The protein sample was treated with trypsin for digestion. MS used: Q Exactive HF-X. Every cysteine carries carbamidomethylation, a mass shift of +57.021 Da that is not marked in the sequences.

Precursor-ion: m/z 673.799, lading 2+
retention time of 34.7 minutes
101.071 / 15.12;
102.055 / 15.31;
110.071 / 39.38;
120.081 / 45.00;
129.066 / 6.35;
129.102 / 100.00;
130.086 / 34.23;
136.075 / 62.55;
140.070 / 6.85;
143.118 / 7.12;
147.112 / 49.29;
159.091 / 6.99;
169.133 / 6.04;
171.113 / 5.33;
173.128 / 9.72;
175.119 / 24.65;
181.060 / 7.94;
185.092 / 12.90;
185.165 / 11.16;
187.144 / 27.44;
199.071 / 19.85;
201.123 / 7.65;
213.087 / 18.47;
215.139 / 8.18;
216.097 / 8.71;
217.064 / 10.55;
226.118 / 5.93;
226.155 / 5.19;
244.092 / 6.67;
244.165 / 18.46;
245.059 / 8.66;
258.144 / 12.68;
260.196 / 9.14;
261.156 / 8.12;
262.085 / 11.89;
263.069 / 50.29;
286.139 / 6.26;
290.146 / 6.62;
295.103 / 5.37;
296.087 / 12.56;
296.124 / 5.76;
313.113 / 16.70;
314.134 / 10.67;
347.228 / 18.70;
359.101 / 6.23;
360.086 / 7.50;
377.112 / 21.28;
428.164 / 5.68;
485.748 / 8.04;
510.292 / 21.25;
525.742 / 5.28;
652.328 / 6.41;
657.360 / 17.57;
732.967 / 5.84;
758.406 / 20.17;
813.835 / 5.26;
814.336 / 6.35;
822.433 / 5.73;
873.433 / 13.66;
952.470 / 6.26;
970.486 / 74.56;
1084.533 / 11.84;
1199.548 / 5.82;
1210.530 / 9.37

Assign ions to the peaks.
147.112  y1
260.196  y2
347.228  y3
510.292  y4
657.360  y5
758.406  y6
873.433  y7
970.486  y8
485.748  y8^2+
1084.533  y9
1199.548  y10
263.069  b2
377.112  b3
129.102  y1-H2O
130.086  y1-NH3
952.470  y8-H2O
199.071  b2-CH4SO
245.059  b2-H2O
313.113  b3-CH4SO
359.101  b3-H2O
360.086  b3-NH3
173.128  internal SL-CO
185.092  internal PD-CO
201.123  internal SL
213.087  internal PD
296.124  internal PDT-H2O
314.134  internal PDT
120.081  immonium F
136.075  immonium Y

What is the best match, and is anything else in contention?
1. M(ox)DNPDTFYSLK, probability 0.99

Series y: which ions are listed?
y1, y2, y3, y4, y5, y6, y7, y8, y9 and y10.

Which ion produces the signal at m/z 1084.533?
Peak m/z 1084.533 -> y9: the last 9 residues (NPDTFYSLK), charge 1+.